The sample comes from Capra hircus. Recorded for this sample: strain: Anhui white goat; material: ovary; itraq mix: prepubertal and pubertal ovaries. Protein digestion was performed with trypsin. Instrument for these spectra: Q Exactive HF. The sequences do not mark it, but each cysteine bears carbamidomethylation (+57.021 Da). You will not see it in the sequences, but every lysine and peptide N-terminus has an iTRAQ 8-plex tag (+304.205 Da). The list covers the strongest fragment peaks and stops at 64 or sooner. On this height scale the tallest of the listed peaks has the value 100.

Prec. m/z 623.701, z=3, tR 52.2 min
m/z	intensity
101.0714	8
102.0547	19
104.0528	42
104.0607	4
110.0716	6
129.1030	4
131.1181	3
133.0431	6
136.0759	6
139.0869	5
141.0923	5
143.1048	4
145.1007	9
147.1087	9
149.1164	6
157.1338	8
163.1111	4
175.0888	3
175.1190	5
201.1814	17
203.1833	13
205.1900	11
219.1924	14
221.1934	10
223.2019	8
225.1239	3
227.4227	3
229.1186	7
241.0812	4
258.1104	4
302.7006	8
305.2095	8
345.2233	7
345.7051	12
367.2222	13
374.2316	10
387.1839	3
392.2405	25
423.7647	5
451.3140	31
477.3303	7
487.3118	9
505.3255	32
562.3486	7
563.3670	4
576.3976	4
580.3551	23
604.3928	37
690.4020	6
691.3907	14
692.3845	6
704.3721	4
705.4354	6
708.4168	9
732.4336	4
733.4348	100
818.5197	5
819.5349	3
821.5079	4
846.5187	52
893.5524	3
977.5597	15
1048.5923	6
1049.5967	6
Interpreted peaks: b4 733.4348 | b5 846.5187 | M immonium 104.0528 | b3 604.3928 | b2 505.3255 | y1 451.3140 | b1 392.2405 | y2 580.3551 | E immonium 102.0547 | b6 977.5597 | y3-NH3 691.3907 | y3-H2O²⁺ 345.7051 | y3 708.4168 | b2-H2O 487.3118 | Q immonium 101.0714 | cleaved tag 305.2095 | internal-VE 229.1186 | a2 477.3303 | y2-H2O 562.3486 | a4 705.4354 | y3-H2O 690.4020 | b7 iso1 1049.5967 | b7 1048.5923 | a5 818.5197 | y4 821.5079 | a3 576.3976
Interpretation: SIVELMAIQEK (very high)
PTMs: only the fixed ones | Theoretical neutral mass: 1868.0902 Da | Backbone bonds with an ion: 10 of 10 | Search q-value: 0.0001